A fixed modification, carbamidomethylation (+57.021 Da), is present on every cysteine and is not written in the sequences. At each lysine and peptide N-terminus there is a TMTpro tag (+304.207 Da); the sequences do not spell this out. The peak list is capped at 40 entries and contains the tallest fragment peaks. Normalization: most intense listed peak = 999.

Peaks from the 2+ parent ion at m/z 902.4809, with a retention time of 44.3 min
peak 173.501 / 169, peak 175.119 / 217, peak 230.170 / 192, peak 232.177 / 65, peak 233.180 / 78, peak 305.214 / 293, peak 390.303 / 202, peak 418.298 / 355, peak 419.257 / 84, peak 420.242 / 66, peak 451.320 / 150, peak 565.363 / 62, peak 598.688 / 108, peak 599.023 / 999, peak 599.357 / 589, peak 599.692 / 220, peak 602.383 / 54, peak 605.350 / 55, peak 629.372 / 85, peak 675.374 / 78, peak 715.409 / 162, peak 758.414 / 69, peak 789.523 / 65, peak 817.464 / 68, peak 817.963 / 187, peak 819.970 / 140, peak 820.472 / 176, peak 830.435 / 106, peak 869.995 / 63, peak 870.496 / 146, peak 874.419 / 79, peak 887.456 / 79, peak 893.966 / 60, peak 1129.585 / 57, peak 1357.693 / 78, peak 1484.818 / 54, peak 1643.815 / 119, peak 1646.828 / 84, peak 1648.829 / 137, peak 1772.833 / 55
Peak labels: y1 (175.119) | tag ion (305.214) | b1 (419.257) | y5 (629.372) | b3 (675.374) | y6 (758.414) | y7 (887.456) | precursor-NH3++ (893.966) | y9 (1129.585)
Best candidate: NQQLEEENNLLR 0.90
Modified residues: only the fixed ones | Chemical formula: C69[13C]7H127N21[15N]2O27 | Theoretical neutral mass: 1802.9447 Da | Error: +1.4 ppm | Share of listed intensity explained: 17% | Bond coverage: 6 of 11 | Observed mass: 1802.947 Da | Order not fixed by the main ion series: L4-E5, N8-L11

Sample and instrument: Source organism: Rattus norvegicus. Recorded for this sample: material: whole brain. The enzyme used for digestion was trypsin. The mass spectrometer used was Orbitrap Fusion, with HCD as the fragmentation method.